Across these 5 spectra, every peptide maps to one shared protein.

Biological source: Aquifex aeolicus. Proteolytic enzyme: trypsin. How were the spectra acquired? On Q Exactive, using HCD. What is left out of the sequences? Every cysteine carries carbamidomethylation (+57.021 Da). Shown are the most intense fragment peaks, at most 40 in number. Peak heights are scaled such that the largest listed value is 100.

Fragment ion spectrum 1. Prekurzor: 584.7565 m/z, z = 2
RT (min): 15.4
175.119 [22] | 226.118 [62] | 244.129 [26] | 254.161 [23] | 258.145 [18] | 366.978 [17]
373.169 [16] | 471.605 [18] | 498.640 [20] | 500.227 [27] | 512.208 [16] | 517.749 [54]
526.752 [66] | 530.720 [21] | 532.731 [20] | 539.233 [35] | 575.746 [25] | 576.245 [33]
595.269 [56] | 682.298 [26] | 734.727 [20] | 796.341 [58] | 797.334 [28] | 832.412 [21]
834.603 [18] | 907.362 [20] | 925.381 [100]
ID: DKENSPCYR (prob. 0.99)
Labelled peaks: 925.381 -> y7 | 226.118 -> b2-18 | 796.341 -> y6 | 595.269 -> y4 | 576.245 -> precursor-17(2+) | 244.129 -> b2 | 682.298 -> y5 | 575.746 -> precursor-18(2+) | 175.119 -> y1 | 258.145 -> internal KE | 373.169 -> b3

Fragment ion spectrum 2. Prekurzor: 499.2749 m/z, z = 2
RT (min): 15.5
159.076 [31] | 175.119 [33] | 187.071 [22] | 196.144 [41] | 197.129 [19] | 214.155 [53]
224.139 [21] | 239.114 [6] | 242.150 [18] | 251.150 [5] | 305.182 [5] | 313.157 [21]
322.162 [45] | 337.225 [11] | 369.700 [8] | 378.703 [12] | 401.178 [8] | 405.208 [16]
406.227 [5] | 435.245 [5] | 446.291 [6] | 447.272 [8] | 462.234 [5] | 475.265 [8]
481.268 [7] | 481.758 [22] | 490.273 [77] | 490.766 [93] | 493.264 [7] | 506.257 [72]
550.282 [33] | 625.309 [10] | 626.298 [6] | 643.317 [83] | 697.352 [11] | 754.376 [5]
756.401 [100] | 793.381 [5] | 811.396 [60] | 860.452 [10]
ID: QILHTTER (prob. 0.99)
Labelled peaks: 756.401 -> y6 | 490.766 -> precursor-17(2+) | 643.317 -> y5 | 490.273 -> precursor-18(2+) | 506.257 -> y4 | 214.155 -> a2 | 322.162 -> y5(2+) | 175.119 -> y1 | 224.139 -> b2-18 | 313.157 -> y5-18(2+) | 242.150 -> b2 | 405.208 -> y3 | 378.703 -> y6(2+) | 337.225 -> b3-18 | 625.309 -> y5-18 | 475.265 -> b4-17 | 369.700 -> y6-18(2+) | 239.114 -> internal HT | 251.150 -> internal LH | 435.245 -> y7(2+)

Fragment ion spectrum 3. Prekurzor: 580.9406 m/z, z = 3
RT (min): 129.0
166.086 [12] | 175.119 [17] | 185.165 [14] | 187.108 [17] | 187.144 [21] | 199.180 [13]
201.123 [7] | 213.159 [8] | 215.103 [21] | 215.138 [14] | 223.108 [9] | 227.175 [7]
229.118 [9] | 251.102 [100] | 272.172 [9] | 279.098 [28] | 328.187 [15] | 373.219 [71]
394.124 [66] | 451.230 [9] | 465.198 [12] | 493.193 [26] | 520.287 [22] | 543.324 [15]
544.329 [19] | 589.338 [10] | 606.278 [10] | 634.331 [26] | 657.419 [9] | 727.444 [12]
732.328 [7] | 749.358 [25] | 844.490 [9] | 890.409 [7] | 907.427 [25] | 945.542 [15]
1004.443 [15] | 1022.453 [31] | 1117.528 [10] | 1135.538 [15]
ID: DYDVILDGTDNFPTR (prob. 0.99)
Labelled peaks: 251.102 -> a2 | 373.219 -> y3 | 394.124 -> b3 | 1022.453 -> y9 | 279.098 -> b2 | 493.193 -> b4 | 634.331 -> y5 | 907.427 -> y8 | 749.358 -> y6 | 520.287 -> y4 | 215.103 -> internal DV | 175.119 -> y1 | 187.108 -> internal DV-28 | 1004.443 -> y9-18 | 328.187 -> internal DVI | 1135.538 -> y10 | 185.165 -> internal VI-28 | 199.180 -> internal IL-28 | 465.198 -> a4 | 606.278 -> b5 | 1117.528 -> y10-18 | 229.118 -> internal LD | 213.159 -> internal VI | 227.175 -> internal IL | 732.328 -> y6-17 | 201.123 -> internal LD-28

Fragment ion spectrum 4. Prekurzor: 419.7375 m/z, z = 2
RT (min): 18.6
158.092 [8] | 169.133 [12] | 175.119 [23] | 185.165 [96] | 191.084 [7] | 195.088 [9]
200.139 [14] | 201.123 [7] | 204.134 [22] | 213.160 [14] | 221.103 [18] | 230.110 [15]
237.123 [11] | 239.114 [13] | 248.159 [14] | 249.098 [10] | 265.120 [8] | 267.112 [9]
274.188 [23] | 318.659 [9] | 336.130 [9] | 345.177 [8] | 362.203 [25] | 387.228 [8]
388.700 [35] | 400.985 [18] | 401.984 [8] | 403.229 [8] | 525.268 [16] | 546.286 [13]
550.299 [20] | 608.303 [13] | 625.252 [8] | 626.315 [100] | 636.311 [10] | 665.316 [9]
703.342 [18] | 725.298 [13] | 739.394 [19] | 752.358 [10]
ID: VITYNTK (prob. 0.99)
Labelled peaks: 626.315 -> y5 | 185.165 -> a2 | 362.203 -> y3 | 739.394 -> y6 | 525.268 -> y4 | 213.160 -> b2 | 248.159 -> y2 | 608.303 -> y5-18 | 237.123 -> internal TY-28 | 265.120 -> internal TY | 345.177 -> y3-17

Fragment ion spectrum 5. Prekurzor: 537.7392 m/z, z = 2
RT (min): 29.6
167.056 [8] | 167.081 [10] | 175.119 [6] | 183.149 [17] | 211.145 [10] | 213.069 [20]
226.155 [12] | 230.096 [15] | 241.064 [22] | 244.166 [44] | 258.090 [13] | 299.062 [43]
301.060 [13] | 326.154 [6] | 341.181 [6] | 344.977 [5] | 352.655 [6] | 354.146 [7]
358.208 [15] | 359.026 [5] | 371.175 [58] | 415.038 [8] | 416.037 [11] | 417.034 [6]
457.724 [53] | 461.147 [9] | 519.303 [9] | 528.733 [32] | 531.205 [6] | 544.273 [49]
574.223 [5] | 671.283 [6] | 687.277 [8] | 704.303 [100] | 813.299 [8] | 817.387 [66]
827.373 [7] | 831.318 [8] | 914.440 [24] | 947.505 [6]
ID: CPLCGENPK (prob. 0.99)
Labelled peaks: 704.303 -> y6 | 817.387 -> y7 | 371.175 -> b3 | 457.724 -> y8(2+) | 544.273 -> y5 | 244.166 -> y2 | 528.733 -> precursor-18(2+) | 914.440 -> y8 | 183.149 -> internal PL-28 | 358.208 -> y3 | 230.096 -> a2 | 258.090 -> b2 | 226.155 -> y2-18 | 211.145 -> internal PL | 461.147 -> internal CGEN | 687.277 -> y6-17 | 813.299 -> b7-18 | 831.318 -> b7 | 352.655 -> y6(2+) | 341.181 -> y3-17 | 531.205 -> b4 | 671.283 -> internal PLCGEN

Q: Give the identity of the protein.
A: Molybdopterin-synthase adenylyltransferase (moeB, O67348).

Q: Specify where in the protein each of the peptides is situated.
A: QILHTTER (74-81), VITYNTK (103-109), DYDVILDGTDNFPTR (121-135), DKENSPCYR (168-176), CPLCGENPK (248-256).

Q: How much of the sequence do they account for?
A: Sequence coverage: 48/271 residues, 18%.